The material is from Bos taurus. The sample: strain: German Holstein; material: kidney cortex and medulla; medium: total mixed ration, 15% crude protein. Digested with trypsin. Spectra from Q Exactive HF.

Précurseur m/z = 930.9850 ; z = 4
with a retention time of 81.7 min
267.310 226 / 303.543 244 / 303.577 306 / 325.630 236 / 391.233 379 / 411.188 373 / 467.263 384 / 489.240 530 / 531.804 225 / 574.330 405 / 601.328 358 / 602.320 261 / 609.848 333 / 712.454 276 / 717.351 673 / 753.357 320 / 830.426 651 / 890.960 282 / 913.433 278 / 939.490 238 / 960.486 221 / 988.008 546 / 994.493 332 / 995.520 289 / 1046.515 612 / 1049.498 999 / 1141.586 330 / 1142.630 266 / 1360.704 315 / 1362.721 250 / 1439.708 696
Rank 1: SPPVQEAGPGEPPPVPPLPPPPPSALTASELDLGEQR (confidence 90%)
Modified residues: none | Molecular formula: C167H262N42O54 | Calculated mass: 3719.9047 Da | Precursor error: +1.7 ppm | Bond coverage: 10 of 36 | Protein match: Centromere protein V (CENPV, G3N1U1) | Taxon: Bos taurus | Measured neutral mass: 3719.911 Da | Order not shown by the fragments: S1-E11, P12-V15, P16-L18, P21-A28, S29-E30, G34-R37
What each peak is: 1049.50 b(11), 1439.71 b(15), 717.35 y(6), 830.43 y(7), 1046.52 y(9), 988.01 y(19)(2+), 489.24 y(4), 391.23 int PPPV, 1141.59 y(22)(2+), 890.96 y(17)(2+), 602.32 y(5), 939.49 y(18)(2+)